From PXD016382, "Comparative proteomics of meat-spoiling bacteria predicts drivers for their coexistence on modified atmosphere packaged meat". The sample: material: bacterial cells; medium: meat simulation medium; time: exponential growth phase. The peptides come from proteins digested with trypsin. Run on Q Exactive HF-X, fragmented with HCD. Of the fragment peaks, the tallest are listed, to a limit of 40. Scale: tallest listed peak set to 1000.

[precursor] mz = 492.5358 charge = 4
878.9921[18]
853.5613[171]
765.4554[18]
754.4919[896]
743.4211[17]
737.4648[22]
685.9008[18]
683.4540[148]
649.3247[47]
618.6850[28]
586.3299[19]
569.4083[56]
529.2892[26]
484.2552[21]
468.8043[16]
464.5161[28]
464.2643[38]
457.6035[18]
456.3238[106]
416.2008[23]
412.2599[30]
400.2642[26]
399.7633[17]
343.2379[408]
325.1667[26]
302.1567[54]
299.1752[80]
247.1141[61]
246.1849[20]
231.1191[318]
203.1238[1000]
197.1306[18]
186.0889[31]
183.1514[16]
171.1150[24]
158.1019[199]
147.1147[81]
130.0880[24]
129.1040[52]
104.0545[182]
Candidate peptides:
  LPSALDNRPLKLPEFEK (highly likely, 90%)
Molecular formula: C90H147N23O26 | Precursor mass error: +12.9 ppm | Explained intensity: 10% | Order not shown by the fragments: S3-L5, N7-L12, P13-E16
Ion assignments: 147.1147 y1, 129.1040 y1-H2O, 649.3247 y5, 464.2643 y16++++, 464.5161 y16++++ isotope, 618.6850 y16+++, 325.1667 y5++, 130.0880 y1-NH3, 586.3299 y15+++, 457.6035 y11+++, 878.9921 y15++, 685.9008 y11++, 743.4211 y12++, 183.1514 a2
Likely also present: MVANILPVK, charge 2, m/z 492.81; its peaks: 231.1191 b2, 246.1849 y2, 302.1567 b3, 343.2379 y3, 416.2008 b4, 456.3238 y4, 529.2892 b5, 569.4083 y5, 683.4540 y6, 754.4919 y7, 853.5613 y8